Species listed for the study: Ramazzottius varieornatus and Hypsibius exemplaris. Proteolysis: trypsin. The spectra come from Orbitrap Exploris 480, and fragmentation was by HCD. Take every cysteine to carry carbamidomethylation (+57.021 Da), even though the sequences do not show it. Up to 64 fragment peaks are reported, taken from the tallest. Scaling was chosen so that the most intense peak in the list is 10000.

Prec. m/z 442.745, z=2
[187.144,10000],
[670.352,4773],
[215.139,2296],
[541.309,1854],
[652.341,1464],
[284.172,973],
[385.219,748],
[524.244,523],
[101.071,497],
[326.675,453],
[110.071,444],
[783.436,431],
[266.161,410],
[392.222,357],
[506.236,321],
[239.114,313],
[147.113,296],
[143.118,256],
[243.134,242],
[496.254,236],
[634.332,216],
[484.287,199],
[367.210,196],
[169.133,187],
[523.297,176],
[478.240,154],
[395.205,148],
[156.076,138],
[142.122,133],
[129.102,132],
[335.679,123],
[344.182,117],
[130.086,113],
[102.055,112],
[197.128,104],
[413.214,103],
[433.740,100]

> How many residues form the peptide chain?
A total of 8 residues.

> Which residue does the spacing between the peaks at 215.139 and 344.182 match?
Here the gap is 129.043, a match for glutamate (E) with its residue mass of 129.043.

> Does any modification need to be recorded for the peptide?
None.

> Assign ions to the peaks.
[(147.113, "y1"), (284.172, "y2"), (385.219, "y3"), (484.287, "y4"), (541.309, "y5"), (670.352, "y6"), (335.679, "y6 2+"), (783.436, "y7"), (392.222, "y7 2+"), (215.139, "b2"), (344.182, "b3"), (129.102, "y1-H2O"), (130.086, "y1-NH3"), (266.161, "y2-H2O"), (367.210, "y3-H2O"), (523.297, "y5-H2O"), (652.341, "y6-H2O"), (326.675, "y6-H2O 2+"), (197.128, "b2-H2O"), (187.144, "a2"), (433.740, "parent-H2O 2+"), (239.114, "internal TH"), (243.134, "internal LE"), (395.205, "internal GVTH"), (102.055, "imm. E"), (110.071, "imm. H")]

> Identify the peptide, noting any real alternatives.
TLEGVTHK, probability 99%

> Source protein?
SAHS8 (RvY_02430-1, A0A1D1UJQ1, Ramazzottius varieornatus), residues 159 to 166.

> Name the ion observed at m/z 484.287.
m/z 484.287 corresponds to y4, i.e. the last 4 residues (VTHK), charge 1+.

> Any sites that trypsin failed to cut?
No.